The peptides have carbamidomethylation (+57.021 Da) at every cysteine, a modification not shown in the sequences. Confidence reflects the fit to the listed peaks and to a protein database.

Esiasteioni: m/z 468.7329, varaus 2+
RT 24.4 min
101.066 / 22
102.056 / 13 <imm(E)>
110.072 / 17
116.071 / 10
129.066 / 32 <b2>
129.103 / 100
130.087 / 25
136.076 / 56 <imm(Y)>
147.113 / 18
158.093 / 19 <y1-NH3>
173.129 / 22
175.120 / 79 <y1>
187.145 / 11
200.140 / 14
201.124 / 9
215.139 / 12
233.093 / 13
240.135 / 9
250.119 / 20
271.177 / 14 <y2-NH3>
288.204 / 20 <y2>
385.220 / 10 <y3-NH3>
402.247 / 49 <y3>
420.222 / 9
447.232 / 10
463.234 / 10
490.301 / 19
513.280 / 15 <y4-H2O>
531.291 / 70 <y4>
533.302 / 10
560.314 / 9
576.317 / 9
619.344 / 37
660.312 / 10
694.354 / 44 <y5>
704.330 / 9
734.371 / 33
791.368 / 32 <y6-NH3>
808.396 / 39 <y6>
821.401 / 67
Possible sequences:
1) GANYENIR, probability 0.99
Precursor mass error: +5.5 ppm
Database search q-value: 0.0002
Stretches of unproven order: G1-A2
Probable second peptide in the scan: ISDETTLR/2 at m/z 467.75, with b2 (201.124), y4 (490.301), y5 (619.344), y6 (734.371), y7 (821.401)

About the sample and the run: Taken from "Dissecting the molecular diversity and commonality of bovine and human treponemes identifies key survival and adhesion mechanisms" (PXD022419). Digestion enzyme: trypsin. Acquired on Q Exactive.